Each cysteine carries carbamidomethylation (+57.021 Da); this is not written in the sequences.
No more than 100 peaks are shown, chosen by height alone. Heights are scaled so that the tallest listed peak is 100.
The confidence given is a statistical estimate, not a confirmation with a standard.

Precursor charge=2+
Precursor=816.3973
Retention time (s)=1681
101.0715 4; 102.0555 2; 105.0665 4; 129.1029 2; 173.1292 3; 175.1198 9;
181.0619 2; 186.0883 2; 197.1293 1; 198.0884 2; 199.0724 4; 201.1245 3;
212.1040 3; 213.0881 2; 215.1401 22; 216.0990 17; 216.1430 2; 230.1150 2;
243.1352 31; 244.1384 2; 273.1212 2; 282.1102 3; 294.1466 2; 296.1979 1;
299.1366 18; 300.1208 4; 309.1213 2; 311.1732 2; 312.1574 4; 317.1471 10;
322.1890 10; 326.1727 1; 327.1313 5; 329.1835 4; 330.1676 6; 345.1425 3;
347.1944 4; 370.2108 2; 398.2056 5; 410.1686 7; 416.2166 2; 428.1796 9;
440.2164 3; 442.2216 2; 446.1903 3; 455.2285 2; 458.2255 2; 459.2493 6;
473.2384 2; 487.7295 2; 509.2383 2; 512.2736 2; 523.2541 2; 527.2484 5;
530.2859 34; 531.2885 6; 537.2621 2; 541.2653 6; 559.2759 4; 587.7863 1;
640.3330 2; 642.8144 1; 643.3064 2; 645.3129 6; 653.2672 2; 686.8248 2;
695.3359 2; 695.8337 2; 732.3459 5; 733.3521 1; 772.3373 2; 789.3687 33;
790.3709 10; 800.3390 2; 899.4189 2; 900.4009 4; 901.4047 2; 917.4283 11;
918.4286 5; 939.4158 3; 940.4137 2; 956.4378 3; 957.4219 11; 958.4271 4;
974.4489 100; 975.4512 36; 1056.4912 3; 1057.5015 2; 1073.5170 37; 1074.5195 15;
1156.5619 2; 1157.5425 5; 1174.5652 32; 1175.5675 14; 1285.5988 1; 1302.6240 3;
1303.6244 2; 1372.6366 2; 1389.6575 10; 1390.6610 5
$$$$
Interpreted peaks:
974.4489  y9
1073.5170  y10
975.4512  y9 iso1
530.2859  y4
789.3687  y7
1174.5652  y11
243.1352  b2
215.1401  a2
299.1366  int(SQT-H2O)
216.0990  int(SQ)
1074.5195  y10 iso1
1175.5675  y11 iso1
957.4219  y9-NH3
917.4283  y8
317.1471  int(SQT)
322.1890  y2
790.3709  y7 iso1
1389.6575  y13
175.1198  y1
459.2493  y3
330.1676  b3
541.2653  b5-H2O
645.3129  y5
531.2885  y4 iso1
327.1313  int(Q[Deamidated]SQ-H2O)
1157.5425  y11-NH3
1390.6610  y13 iso1
918.4286  y8 iso1
732.3459  y6
559.2759  b5
900.4009  y8-NH3
312.1574  b3-H2O
329.1835  int(QTV)
958.4271  y9-NH3 iso1
101.0715  imm. Q
1056.4912  y10-NH3
956.4378  y9-H2O
345.1425  int(Q[Deamidated]SQ)
212.1040  int(QT-H2O)
201.1245  int(TV)
440.2164  b4-H2O
173.1292  int(TV-CO)
446.1903  int(Q[Deamidated]SQT)
1302.6240  y12
186.0883  int(GQ)
244.1384  b2 iso1
442.2216  y3-NH3
487.7295  y9^2+
311.1732  int(QTV-H2O)
640.3330  b6-H2O
772.3373  y7-NH3
899.4189  y8-H2O
1372.6366  y13-NH3
1156.5619  y11-H2O
695.3359  y13^2+
643.3064  y12-NH3^2+
458.2255  b4
198.0884  int(SQ-H2O)
230.1150  int(QT)
901.4047  y8-NH3 iso1
1303.6244  y12 iso1
537.2621  y10^2+
1057.5015  y10-NH3 iso1
416.2166  int(SQTV)
686.8248  y13-NH3^2+
512.2736  y4-H2O
695.8337  y13^2+ iso1
216.1430  a2 iso1
273.1212  int(QGS)
733.3521  y6 iso1
587.7863  y11^2+
1285.5988  y12-NH3
642.8144  y12-H2O^2+
Plausible peptides:
- IQ[Deamidated]SQTVGQGSDAHFR | near certain
Modifications: deamidation on Q2; Chemical formula: C68H106N22O25; Calculated mass: 1630.7699 Da; Precursor error: +6.2 ppm; Species: Homo sapiens; Measured neutral mass: 1630.780 Da

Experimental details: The origin of the sample is Homo sapiens. Sample conditions: clinical group: histologically normal; time: adult; material: heart; extract: basic reversed-phase peptide fractionation; method: basic reversed-phase fractionation, LTQ Orbitrap Velos; fraction: 13. enzyme=trypsin. Note that fragmentation was by HCD.